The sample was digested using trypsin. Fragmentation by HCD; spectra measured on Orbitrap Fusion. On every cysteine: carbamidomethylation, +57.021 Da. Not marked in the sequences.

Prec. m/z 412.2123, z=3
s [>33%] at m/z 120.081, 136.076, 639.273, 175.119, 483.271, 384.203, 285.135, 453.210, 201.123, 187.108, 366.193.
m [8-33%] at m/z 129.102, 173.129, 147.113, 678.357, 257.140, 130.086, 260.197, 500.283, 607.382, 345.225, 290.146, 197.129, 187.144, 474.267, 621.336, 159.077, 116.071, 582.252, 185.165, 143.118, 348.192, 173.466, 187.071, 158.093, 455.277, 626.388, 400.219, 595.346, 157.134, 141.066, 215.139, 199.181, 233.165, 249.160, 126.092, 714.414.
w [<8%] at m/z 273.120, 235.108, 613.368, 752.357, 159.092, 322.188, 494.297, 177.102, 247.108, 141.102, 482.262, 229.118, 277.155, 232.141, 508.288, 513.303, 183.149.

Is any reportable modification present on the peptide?
No, none to report.

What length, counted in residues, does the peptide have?
10 residues.

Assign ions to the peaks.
[(175.119, "y1+"), (290.146, "y2+"), (453.210, "y3+"), (582.252, "y4+"), (639.273, "y5+"), (752.357, "y6+"), (285.135, "b2+"), (384.203, "b3+"), (483.271, "b4+"), (158.093, "y1-NH3+"), (273.120, "y2-NH3+"), (366.193, "b3-H2O+"), (257.140, "a2+"), (455.277, "a4+"), (159.077, "GE-CO internal"), (187.071, "GE internal"), (120.081, "imm F"), (136.076, "imm Y")]

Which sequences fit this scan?
HFVVLGEYDR
Probability: 99%